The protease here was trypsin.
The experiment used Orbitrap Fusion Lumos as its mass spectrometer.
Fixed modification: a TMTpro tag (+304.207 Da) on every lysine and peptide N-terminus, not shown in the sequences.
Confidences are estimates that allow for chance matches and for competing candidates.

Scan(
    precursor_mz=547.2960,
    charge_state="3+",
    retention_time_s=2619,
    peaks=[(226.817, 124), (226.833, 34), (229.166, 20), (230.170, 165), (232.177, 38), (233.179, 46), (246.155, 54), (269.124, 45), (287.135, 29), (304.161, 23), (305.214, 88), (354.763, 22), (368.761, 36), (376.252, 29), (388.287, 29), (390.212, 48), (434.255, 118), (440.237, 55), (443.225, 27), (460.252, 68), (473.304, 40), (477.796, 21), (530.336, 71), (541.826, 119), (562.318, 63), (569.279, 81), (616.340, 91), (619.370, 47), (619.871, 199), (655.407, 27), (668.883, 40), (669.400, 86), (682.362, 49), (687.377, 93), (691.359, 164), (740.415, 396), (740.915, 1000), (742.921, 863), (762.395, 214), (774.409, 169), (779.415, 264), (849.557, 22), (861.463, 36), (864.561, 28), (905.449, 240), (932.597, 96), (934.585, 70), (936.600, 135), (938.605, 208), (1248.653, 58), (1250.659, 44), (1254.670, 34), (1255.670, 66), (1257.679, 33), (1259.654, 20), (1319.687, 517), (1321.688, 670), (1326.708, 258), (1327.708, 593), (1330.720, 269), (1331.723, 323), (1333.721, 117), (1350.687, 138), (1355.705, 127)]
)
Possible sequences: {"AGEEAVPLEAGHR": 0.90}
Chemical formula: C64[13C]7H115N19[15N]2O23 | Explained intensity: 12% | Backbone bonds with an ion: 8 of 12 | Stretches of unproven order: G2-E3, A10-R13
Annotation: intact tag at 305.214; b(1) at 376.252; y(7)(2+) at 390.212; y(4) at 440.237; b(3) at 562.318; y(5) at 569.279; y(6) at 682.362; b(4) at 691.359; b(5) at 762.395; y(7) at 779.415; b(6) at 861.463
Likely also present: KMSAGVGVER (3+, m/z 547.99): y(2) at 304.161; y(4) at 460.252; y(6) at 616.340; y(7) at 687.377; y(8) at 774.409; y(9) at 905.449